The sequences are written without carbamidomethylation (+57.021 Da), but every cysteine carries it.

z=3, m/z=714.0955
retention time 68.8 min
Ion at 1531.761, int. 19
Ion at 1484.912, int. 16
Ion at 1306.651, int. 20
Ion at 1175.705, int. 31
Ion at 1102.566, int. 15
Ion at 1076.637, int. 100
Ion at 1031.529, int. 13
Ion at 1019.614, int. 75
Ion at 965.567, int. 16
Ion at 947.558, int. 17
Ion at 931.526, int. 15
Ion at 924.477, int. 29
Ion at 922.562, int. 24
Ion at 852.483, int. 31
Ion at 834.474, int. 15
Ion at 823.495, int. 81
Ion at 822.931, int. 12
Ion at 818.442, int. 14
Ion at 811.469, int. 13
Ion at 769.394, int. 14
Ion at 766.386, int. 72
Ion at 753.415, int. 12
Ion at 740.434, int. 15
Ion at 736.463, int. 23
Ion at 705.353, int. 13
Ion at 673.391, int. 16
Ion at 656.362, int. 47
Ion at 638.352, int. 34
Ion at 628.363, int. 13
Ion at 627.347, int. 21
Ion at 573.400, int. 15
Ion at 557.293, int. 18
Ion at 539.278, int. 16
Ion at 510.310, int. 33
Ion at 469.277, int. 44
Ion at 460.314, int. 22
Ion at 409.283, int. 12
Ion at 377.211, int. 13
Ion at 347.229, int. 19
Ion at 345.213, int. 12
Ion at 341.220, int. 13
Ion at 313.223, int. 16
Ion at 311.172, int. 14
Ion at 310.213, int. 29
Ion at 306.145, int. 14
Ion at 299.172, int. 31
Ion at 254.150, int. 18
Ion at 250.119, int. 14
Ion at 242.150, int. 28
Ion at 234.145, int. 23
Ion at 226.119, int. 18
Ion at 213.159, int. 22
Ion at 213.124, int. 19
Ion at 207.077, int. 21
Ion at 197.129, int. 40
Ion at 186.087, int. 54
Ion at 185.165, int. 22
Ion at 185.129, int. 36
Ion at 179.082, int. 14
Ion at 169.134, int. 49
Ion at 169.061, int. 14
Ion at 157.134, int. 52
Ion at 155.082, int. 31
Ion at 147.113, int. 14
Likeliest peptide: ALGVDTVPVLVGPVSYLLLSK
Confidence: 0.99
Modified residues: none | Chemical formula: C101H170N22O28 | Monoisotopic mass: 2139.2555 Da | Error: +4.3 ppm | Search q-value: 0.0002 | Neutral mass: 2139.265 Da | Stretches of unproven order: A1-L2, D5-T6
Assigned peaks:
  1076.637 y10
  823.495 y7
  1019.614 y9
  157.134 a2
  169.134 internal VP-28
  656.362 b7
  197.129 internal VP
  185.129 b2
  638.352 b7-18
  510.310 y9(2+)
  155.082 internal GP
  1175.705 y11
  852.483 b9
  310.213 internal PVL
  242.150 b3
  922.562 y8
  234.145 y2
  736.463 y6
  185.165 internal VL-28
  460.314 y4
  213.159 internal VL
  347.229 y3
  254.150 internal VGP
  557.293 b6
  947.558 b10-18
  313.223 a4
  1484.912 y14
  965.567 b10
  539.278 b6-18
  673.391 internal PVSYLL
  834.474 b9-18
  573.400 y5
  147.113 y1
  628.363 a7
  341.220 b4
  753.415 b8
  409.283 internal VPVL
Likely co-fragmented peptide: GQLVVIPQGFAYVVQSHGNK, 3+, precursor 714.39. Ions: b2 186.087, b3 299.172, y7 769.394, y9 1031.529, y10 1102.566, y12 1306.651, y14 1531.761

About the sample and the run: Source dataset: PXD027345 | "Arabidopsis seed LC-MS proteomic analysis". The sample was obtained from Arabidopsis thaliana. The sample: strain: Columbia-0; material: germinating seeds; genotype: wild type; extract: total protein, chloroform/methanol precipitation, tryptic digest. The digestion used trypsin. Data were collected with HCD fragmentation on Q Exactive HF.